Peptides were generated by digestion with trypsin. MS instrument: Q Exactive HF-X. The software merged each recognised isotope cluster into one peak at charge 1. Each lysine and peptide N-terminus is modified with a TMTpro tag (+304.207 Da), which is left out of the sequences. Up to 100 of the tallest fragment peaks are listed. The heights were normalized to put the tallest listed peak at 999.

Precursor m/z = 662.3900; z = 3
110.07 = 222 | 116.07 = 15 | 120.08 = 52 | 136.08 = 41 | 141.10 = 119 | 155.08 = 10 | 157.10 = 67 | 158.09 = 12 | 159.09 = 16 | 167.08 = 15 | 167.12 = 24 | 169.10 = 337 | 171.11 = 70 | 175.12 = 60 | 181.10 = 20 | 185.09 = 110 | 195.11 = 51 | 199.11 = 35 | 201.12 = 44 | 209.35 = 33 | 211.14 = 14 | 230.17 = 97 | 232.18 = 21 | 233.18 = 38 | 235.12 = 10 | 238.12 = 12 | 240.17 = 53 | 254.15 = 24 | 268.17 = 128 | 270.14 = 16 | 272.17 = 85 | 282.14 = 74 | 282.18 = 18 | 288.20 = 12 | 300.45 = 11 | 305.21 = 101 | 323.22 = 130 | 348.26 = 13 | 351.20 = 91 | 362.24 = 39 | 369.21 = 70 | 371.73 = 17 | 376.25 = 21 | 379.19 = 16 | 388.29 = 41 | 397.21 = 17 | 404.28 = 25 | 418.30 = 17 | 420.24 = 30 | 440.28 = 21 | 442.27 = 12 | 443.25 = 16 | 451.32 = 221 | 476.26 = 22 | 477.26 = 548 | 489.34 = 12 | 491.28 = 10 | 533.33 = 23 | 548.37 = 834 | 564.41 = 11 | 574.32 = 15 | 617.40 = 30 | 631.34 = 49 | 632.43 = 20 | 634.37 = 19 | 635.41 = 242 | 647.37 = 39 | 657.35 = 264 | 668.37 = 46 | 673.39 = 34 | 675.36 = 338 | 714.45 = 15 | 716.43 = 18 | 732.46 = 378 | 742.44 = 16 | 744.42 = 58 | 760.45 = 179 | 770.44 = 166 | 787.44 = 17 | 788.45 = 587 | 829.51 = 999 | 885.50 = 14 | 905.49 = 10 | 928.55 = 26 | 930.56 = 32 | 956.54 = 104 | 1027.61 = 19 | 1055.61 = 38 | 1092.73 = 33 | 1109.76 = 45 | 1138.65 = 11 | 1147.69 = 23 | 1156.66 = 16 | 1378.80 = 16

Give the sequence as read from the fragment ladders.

Given a precursor m/z of 662.3900 and a charge of 3+, the neutral mass equals 1984.148 Da.

y series, read from the C-terminus, starting from water plus a proton (19.018):
y1 451.32: +432.30 = K(+304.21)
y2 548.37: +97.05 = P
y3 635.41: +87.04 = S
y4 732.46: +97.05 = P
y5 829.51: +97.05 = P
y6 930.56: +101.05 = T
Between the last y ion and the whole peptide (MH+): 1054.60 = unidentified residues

b fragments, read from the N-terminus, starting with one proton (1.007):
b1 362.24: +361.23 = G with the terminal +304.21
b2 477.26: +115.02 = D
b3 574.32: +97.06 = P
b4 675.36: +101.04 = T
b5 788.45: +113.09 = L/I
b6 885.50: +97.05 = P
b7 956.54: +71.04 = A
b8 1055.61: +99.07 = V
b9 1156.66: +101.05 = T

The peptide comes out as GDPTLPAVTPPSPK, calculated mass 1984.149 Da. The ladders do not distinguish L from I.

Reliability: very high
Assignments: 141.10 internal PA-28 | 157.10 internal PS-28 | 167.08 internal PS-18 | 167.12 internal PP-28 | 169.10 internal PA | 171.11 internal AV | 181.10 internal PT-18 | 185.09 internal PS | 195.11 internal PP | 199.11 internal PT | 201.12 internal VT | 211.14 internal LP | 268.17 internal PAV | 282.14 internal PPS | 282.18 internal LPA | 305.21 cleaved tag | 362.24 b1 | 369.21 internal PAVT | 451.32 y1 | 477.26 b2 | 548.37 y2 | 574.32 b3 | 617.40 y3-18 | 635.41 y3 | 647.37 a4 | 657.35 b4-18 | 675.36 b4 | 714.45 y4-18 | 732.46 y4 | 760.45 a5 | 770.44 b5-18 | 788.45 b5 | 829.51 y5 | 885.50 b6 | 928.55 a7 | 930.56 y6 | 956.54 b7 | 1027.61 a8 | 1055.61 b8 | 1138.65 b9-18 | 1156.66 b9